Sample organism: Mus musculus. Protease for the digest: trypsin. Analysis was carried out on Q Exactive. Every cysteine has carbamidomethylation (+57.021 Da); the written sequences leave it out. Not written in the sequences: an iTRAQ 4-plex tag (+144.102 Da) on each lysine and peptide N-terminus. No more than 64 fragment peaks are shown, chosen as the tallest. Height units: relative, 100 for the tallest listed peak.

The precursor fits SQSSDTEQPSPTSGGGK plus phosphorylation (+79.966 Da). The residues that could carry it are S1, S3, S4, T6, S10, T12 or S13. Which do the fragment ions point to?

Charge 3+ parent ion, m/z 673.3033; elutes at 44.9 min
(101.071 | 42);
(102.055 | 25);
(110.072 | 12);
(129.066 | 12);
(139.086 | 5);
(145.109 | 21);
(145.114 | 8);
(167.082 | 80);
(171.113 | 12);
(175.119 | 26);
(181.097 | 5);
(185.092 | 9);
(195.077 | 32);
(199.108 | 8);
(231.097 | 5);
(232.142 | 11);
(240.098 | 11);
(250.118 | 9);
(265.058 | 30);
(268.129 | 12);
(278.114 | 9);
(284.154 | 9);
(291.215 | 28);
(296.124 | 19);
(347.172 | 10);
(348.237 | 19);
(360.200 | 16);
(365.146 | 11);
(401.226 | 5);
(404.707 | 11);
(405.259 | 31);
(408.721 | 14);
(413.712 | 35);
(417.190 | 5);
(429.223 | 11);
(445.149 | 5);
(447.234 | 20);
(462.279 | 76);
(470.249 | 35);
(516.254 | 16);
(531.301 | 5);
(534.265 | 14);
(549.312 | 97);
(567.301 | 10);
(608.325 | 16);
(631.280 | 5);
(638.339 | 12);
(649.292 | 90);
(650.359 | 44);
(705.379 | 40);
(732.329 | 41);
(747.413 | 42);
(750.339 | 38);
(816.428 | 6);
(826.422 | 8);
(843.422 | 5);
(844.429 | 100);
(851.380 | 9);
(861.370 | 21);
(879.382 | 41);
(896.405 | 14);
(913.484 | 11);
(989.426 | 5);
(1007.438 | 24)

There is a fit between y6 at 650.359 and y7 at 747.413 and S10, and none between y6 at 650.359 and y7 at 747.413 and T12. When tested against y5 at 549.312, y6 at 650.359 and y7 at 747.413, the placement at S10 holds and the placement at S13 does not. The modification must be on S10, not on T6, to fit b6 at 750.339, b7 at 879.382 and b8 at 1007.438. The modified residue is S10: SQSSDTEQPS(+79.97)PTSGGGK.

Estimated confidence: 99%
Peak assignments:
* 101.071 = Q immonium
* 102.055 = E immonium
* 145.109 = tag ion
* 171.113 = internal-PT-CO
* 181.097 = internal-PT-H2O
* 199.108 = internal-PT
* 231.097 = internal-TE
* 232.142 = b1
* 265.058 = internal-PS(+79.97)
* 291.215 = y1
* 348.237 = y2
* 360.200 = b2
* 405.259 = y3
* 408.721 = y8-H3PO4²⁺
* 429.223 = b3-H2O
* 447.234 = b3
* 462.279 = y4
* 516.254 = b4-H2O
* 531.301 = y5-H2O
* 534.265 = b4
* 549.312 = y5
* 631.280 = b5-H2O
* 649.292 = b5
* 650.359 = y6
* 732.329 = b6-H2O
* 747.413 = y7
* 750.339 = b6
* 816.428 = y8-H3PO4
* 861.370 = b7-H2O
* 879.382 = b7
* 896.405 = y8-H2O
* 913.484 = y9-H3PO4
* 989.426 = b8-H2O
* 1007.438 = b8